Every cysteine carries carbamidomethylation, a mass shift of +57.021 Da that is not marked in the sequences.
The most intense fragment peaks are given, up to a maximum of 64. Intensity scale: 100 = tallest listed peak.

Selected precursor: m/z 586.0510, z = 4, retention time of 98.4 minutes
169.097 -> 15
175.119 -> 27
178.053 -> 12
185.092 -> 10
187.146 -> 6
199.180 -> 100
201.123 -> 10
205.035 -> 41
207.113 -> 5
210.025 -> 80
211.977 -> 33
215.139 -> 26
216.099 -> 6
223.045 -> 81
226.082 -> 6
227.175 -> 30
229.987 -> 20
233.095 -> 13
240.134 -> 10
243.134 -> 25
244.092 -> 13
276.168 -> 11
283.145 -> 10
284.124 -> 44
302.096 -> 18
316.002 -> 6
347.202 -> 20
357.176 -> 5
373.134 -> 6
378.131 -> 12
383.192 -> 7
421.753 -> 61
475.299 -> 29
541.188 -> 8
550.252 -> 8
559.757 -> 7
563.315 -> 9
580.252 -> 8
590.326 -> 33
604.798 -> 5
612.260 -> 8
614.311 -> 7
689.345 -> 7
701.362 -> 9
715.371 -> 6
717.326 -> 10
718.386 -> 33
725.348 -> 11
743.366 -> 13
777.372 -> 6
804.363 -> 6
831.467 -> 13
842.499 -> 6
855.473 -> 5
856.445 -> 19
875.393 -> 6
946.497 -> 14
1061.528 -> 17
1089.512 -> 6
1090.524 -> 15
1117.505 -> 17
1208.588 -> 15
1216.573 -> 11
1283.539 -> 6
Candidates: {"EMYRHGTLEVPADPPLRFGR": 0.90}
Modifications: none; Precursor error: -2.1 ppm; Backbone bonds with an ion: 6 of 19; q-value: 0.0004; Protein match: Pentacotripeptide-repeat region of PRORP domain-containing protein (LtaPh_2017200, A0A640KET7); Position in protein: 938-957; Taxon: Leishmania tarentolae; Stretches of unproven order: E1-R4, H5-T7, L8-E9, P11-D13, P14-G19
What each peak is:
- 421.753: y7 2+
- 175.119: y1
- 1117.505: b9
- 233.095: a2
- 1216.573: b10
- 563.315: y10 2+
- 580.252: b4
- 550.252: b9-H2O 2+
- 875.393: b7
- 1089.512: a9
- 842.499: y7
Further peaks fit a co-eluting peptide: ILENEKEIYFDDLQDKATR, 4+, precursor 585.80. Ions: b2 227.175, y2 276.168, y3 347.202, y4 475.299, y5 590.326, y6 718.386, y7 831.467, b7 856.445, y8 946.497, y9 1061.528, y10 1208.588

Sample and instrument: The study's record names Leishmania tarentolae and Trypanosoma cruzi cruzi. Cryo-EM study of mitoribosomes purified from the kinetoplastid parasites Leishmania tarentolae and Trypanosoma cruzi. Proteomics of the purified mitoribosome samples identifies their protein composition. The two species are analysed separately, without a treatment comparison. Proteins were digested with trypsin. The mass spectrometer used was Q Exactive, with HCD as the fragmentation method.